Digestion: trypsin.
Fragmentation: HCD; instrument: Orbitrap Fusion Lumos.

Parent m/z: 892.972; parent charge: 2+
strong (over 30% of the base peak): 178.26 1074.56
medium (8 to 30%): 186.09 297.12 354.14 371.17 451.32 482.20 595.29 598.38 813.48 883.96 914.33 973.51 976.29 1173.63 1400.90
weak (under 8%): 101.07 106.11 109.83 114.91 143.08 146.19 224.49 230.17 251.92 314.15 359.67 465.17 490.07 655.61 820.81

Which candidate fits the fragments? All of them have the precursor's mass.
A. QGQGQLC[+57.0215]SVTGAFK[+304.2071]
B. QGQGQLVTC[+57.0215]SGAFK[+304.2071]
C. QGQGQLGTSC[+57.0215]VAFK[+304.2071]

Which one? B, QGQGQLVTC[+57.0215]SGAFK[+304.2071].

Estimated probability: 0.99
Fragment matches: 1074.56: y7, 297.12: b3-NH3, 451.32: y1, 595.29: b6-NH3, 973.51: y6, 186.09: b2, 598.38: y2, 354.14: b4-NH3, 482.20: b5-NH3, 1173.63: y8, 883.96: prec-H2O^2, 813.48: y5, 371.17: b4, 314.15: b3, 101.07: a1